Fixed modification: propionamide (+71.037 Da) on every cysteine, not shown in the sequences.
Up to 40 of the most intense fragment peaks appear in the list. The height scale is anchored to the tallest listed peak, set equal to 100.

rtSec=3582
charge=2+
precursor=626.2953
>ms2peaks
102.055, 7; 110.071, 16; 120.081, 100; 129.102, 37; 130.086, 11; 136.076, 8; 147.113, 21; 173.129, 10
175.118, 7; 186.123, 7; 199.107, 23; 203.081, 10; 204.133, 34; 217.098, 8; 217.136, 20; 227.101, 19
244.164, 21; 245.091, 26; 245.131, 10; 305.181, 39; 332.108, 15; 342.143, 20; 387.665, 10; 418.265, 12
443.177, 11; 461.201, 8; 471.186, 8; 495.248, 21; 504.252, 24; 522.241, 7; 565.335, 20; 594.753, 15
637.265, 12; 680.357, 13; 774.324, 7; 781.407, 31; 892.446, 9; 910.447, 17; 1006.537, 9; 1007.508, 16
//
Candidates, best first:
1) FN[-17.0265]PETDFLTGK 75%
2) something else 25%
Precursor neutral mass: 1250.576 Da
Interpreted peaks:
102.055 → immonium E
120.081 → immonium F
129.102 → y1-18
130.086 → y1-17
147.113 → y1
186.123 → y2-18
199.107 → internal PE-28
204.133 → y2
217.098 → a2
227.101 → internal PE
245.091 → b2
305.181 → y3
342.143 → b3
418.265 → y4
443.177 → internal PETD
471.186 → b4
495.248 → y9-18^2
504.252 → y9^2
565.335 → y5
680.357 → y6
781.407 → y7
892.446 → y8-18
910.447 → y8
1007.508 → y9

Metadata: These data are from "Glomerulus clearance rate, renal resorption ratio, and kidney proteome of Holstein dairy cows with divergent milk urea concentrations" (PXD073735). Origin (species): Bos taurus. Sample conditions: strain: German Holstein; material: kidney cortex and medulla; medium: total mixed ration, 15% crude protein. Protease: trypsin. Acquisition instrument: Q Exactive HF.